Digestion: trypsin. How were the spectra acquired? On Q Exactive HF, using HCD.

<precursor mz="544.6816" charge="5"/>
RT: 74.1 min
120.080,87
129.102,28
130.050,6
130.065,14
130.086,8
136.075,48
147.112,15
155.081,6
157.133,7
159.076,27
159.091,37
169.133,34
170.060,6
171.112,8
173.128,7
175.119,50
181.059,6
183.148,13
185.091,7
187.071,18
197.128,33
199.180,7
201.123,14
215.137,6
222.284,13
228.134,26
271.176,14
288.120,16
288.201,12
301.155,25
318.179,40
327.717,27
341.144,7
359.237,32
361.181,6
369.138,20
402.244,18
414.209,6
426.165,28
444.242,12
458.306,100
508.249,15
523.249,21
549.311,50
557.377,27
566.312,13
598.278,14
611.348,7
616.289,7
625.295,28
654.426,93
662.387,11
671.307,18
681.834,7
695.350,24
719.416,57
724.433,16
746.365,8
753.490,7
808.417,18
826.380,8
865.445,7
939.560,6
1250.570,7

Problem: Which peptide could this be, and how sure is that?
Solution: {"KTFSHELSDFGLESTTGEVPVVAIR": "secure"}

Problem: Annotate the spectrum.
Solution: {"y1": 175.119, "y2": 288.201, "y3": 359.237, "y4": 458.306, "y5": 557.377, "y6": 654.426, "y6++": 327.717, "y7": 753.490, "y9": 939.560, "b5++": 301.155, "b9++": 523.249, "b11++": 625.295, "b12++": 681.834, "b13++": 746.365, "y2-NH3": 271.176, "b11-H2O++": 616.289, "internal-TG": 159.076, "internal-VP-CO": 169.133, "internal-GL": 171.112, "internal-LS-CO": 173.128, "internal-GE": 187.071, "internal-VP": 197.128, "internal-LS": 201.123, "internal-TGE": 288.120, "internal-FGL": 318.179, "F immonium": 120.080}

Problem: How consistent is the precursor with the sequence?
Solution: The calculated value is m/z 544.6846, and the resulting error is -5.4 ppm.

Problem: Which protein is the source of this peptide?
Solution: Protein disulfide-isomerase A3 (Pdia3, P27773), residues 305 to 329.